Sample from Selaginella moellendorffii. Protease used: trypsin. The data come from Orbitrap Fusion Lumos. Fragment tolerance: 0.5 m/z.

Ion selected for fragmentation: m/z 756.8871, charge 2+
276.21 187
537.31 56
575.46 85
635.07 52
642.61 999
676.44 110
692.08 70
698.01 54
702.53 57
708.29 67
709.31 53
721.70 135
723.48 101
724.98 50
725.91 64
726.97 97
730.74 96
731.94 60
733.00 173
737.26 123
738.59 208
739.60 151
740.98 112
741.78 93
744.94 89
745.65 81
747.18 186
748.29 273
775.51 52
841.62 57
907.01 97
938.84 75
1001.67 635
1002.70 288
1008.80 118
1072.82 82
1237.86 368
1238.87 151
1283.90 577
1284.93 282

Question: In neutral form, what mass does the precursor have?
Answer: (m/z − 1.00728) × 2 = 1511.760 Da.

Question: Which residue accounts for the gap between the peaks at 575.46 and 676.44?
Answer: A gap of 100.98 fits threonine (T), residue mass 101.05.

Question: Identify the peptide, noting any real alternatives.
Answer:
1) TKPNAPEVTPSDTR (confidence 99%)

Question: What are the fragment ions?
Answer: 276.21 y2, 575.46 y5, 642.61 y12²⁺, 676.44 y6, 738.59 b7, 748.29 precursor-H2O²⁺, 775.51 y7, 938.84 b9, 1001.67 y9, 1002.70 y9 13C, 1072.82 y10, 1237.86 b12, 1238.87 b12 13C, 1283.90 y12, 1284.93 y12 13C

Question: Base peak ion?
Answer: The peak at m/z 642.61 is assigned to y12²⁺, which represents the last 12 residues (PNAPEVTPSDTR), charge 2+.

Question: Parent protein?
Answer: Chlorophyll synthase (SELMODRAFT_424937, D8SRH4), residues 67 to 80 (shared; other genes: 1).